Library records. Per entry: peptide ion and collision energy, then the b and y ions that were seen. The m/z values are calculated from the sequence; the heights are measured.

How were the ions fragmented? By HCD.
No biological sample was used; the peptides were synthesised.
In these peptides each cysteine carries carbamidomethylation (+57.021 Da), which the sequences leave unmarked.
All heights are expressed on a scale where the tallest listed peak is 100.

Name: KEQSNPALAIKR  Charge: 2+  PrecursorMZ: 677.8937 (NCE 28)
175.119 67 y1
487.335 17 y4
549.325 33 y10++
587.278 17 b5
613.846 50 y11++
768.509 100 y7
882.552 17 y8
969.584 33 y9
1097.643 50 y10
1226.685 33 y11

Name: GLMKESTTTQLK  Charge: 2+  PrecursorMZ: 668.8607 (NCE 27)
147.113 20 y1
171.113 10 b2
260.197 20 y2
302.153 10 b3
388.255 5 y3
489.303 10 y4
518.288 50 y9++
559.291 25 b5
583.808 55 y10++
590.351 10 y5
646.323 5 b6
691.398 10 y6
778.430 60 y7
907.473 100 y8
1035.568 45 y9
1077.525 15 b10
1166.609 15 y10
1190.609 10 b11

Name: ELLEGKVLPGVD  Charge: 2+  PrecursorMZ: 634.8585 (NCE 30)
134.045 19 y1
233.113 13 y2
243.134 71 b2
356.218 11 b3
387.187 100 y4
500.271 16 y5
769.445 11 b7
784.456 30 y8
882.529 25 b8
913.499 31 y9
1026.583 25 y10
1036.604 16 b10

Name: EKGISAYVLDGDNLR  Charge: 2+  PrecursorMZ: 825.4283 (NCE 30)
175.119 13 y1
258.145 33 b2
288.203 3 y2
315.166 37 b3
402.246 36 y3
428.250 20 b4
515.282 5 b5
517.273 3 y4
574.294 76 y5
586.320 8 b6
689.321 33 y6
749.383 8 b7
760.907 18 y14++
802.405 59 y7
848.451 7 b8
901.474 50 y8
961.535 3 b9
1064.537 56 y9
1076.562 4 b10
1135.574 37 y10
1222.606 100 y11
1248.611 2 b12
1335.690 10 y12
1392.712 48 y13

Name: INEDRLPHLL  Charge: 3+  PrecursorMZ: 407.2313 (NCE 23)
132.102 2 y1
228.134 2 b2
245.186 5 y2
374.745 1 y6++
432.259 2 y7++
479.298 3 y4
488.254 22 b8++
496.780 17 y8++
544.796 4 b9++
553.801 100 y9++
628.305 3 b5

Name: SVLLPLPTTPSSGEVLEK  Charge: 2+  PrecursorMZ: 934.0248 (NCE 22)
187.108 5 b2
276.155 1 y2
300.192 61 b3
389.239 2 y3
413.276 36 b4
510.329 6 b5
622.822 26 y12++
623.413 16 b6
679.364 1 y13++
727.891 100 y14++
784.432 29 y15++
840.975 10 y16++
922.561 2 b9
945.489 10 y9
1046.536 3 y10
1147.584 1 y11
1244.637 53 y12
1357.721 4 y13
1454.774 95 y14
1567.858 2 y15

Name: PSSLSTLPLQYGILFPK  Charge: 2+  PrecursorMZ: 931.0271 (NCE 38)
147.113 21 y1
185.092 40 b2
244.166 100 y2
272.124 72 b3
385.208 37 b4
391.234 29 y3
472.240 12 b5
504.318 19 y4
573.288 8 b6
617.402 6 y5
674.424 19 y6
686.372 9 b7
837.487 13 y7
965.545 6 y8
1175.682 39 y10
1288.766 4 y11
1389.814 2 y12

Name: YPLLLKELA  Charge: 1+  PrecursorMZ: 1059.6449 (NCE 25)
374.207 11 b3
460.277 18 y4
487.292 19 b4
573.361 10 y5
600.376 34 b5
686.445 7 y6
728.471 38 b6
857.513 66 b7
970.597 100 b8

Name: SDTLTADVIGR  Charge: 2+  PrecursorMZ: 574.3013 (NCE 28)
175.119 2 y1
203.066 12 b2
232.140 9 y2
304.114 31 b3
345.224 8 y3
417.198 5 b4
422.748 1 y8++
444.293 11 y4
473.272 2 y9++
518.246 5 b5
559.320 24 y5
630.357 46 y6
731.405 100 y7
844.489 22 y8
945.536 10 y9

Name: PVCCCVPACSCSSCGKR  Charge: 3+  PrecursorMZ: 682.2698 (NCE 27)
175.119 12 y1
197.128 24 b2
357.159 17 b3
471.200 16 y8++
517.190 8 b4
551.215 26 y9++
607.298 10 y5
635.260 100 y11++
677.220 21 b5
694.330 22 y6
764.810 15 y13++
776.289 68 b6
844.825 32 y14++
854.361 21 y7
924.840 87 y15++
941.393 46 y8
944.379 14 b8
974.375 15 y16++
1101.423 24 y9
1172.461 14 y10
1269.513 67 y11
1368.582 8 y12

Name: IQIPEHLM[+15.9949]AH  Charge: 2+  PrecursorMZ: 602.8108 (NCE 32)
156.077 21 y1
227.114 4 y2
242.150 100 b2
312.650 2 y5++
355.234 6 b3
374.149 6 y3
425.697 18 y7++
482.239 5 y8++
487.233 8 y4
624.292 18 y5
753.335 3 y6
850.388 58 y7
963.472 14 y8
1049.545 1 b9